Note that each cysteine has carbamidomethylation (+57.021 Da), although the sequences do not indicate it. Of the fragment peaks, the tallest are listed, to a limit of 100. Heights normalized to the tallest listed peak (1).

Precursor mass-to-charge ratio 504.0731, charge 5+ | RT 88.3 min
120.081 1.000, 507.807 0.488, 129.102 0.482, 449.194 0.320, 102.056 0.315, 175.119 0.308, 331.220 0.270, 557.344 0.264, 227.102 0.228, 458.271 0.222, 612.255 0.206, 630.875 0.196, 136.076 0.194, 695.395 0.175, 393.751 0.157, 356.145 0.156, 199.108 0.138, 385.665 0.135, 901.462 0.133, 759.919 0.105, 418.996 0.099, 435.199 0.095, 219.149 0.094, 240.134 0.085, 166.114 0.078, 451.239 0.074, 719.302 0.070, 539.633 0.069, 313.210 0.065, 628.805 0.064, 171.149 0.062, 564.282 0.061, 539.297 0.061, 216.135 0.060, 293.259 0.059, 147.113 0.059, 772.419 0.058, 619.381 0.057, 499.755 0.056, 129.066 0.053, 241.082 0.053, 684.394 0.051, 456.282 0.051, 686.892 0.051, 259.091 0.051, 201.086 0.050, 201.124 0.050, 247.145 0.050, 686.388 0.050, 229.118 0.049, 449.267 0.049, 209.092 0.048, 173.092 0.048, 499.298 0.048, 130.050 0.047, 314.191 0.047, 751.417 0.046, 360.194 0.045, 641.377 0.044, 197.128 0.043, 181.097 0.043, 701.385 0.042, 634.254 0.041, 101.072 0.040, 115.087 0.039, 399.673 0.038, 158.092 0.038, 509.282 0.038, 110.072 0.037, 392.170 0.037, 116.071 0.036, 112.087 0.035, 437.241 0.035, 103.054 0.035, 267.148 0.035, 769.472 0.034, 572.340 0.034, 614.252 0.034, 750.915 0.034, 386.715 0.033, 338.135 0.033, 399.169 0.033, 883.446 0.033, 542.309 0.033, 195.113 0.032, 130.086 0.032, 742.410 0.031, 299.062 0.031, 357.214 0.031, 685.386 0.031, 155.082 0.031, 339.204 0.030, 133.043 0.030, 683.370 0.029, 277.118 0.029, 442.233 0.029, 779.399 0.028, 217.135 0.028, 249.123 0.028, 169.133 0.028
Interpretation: SKKVEEAEPEEFVVEKVLDRR (secure, 99%)
Mods: none; Chemical formula: C110H182N30O37; Explained intensity: 67%; Cleavages seen: 14 of 20; Taxon: Homo sapiens; Residues the ladder does not order: S1-K2, K3-E5, K16-D19
Fragment annotation: Imm-E = 102.056, Imm-R-NH3 = 112.087, Imm-F = 120.081, y1-NH3 = 158.092, y2²⁺ = 166.114, int(EA-CO) = 173.092, y1 = 175.119, b2-NH3 = 199.108, int(EA) = 201.086, int(VE-CO) = 201.124, int(EP-H2O) = 209.092, b2 = 216.135, int(FV-CO) = 219.149, int(EP) = 227.102, int(VE) = 229.118, int(EE-H2O) = 241.082, int(FV) = 247.145, int(EF-CO) = 249.123, int(EE) = 259.091, int(EF) = 277.118, y2-H2O = 313.210, y2-NH3 = 314.191, y2 = 331.220, int(EPE-H2O) = 338.135, int(KVE-H2O) = 339.204, int(EPE) = 356.145, int(KVE) = 357.214, b7²⁺ = 386.715, y6²⁺ = 393.751, b8-H2O²⁺ = 442.233, y7-H2O²⁺ = 449.267, b8²⁺ = 451.239, int(VVEK) = 456.282, y7²⁺ = 458.271, y8-NH3²⁺ = 499.298, y8²⁺ = 507.807, y13³⁺ = 539.297, y13³⁺ M+1 = 539.633, y4-NH3 = 542.309, y9²⁺ = 557.344, b10²⁺ = 564.282, b5 = 572.340, b11²⁺ = 628.805, y10²⁺ = 630.875, y5-NH3 = 641.377, b6-H2O = 683.370, y11-H2O²⁺ = 686.388, y11-H2O²⁺ M+1 = 686.892, y11²⁺ = 695.395, b6 = 701.385, y12-H2O²⁺ = 750.915, y12-H2O²⁺ M+1 = 751.417, y12²⁺ = 759.919, y6-NH3 = 769.472, b7 = 772.419, b8-H2O = 883.446, b8 = 901.462

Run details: Species sampled: Homo sapiens. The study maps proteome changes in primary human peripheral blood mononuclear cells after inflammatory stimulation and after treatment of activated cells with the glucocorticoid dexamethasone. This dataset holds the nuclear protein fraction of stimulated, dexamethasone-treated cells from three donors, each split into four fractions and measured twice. Recorded for this sample: material: peripheral blood mononuclear cells; treatment: inflammatory stimulation plus dexamethasone; extract: nuclear proteins; method: Q Exactive LC-MS/MS. Protease: trypsin. The experiment used HCD for fragmentation.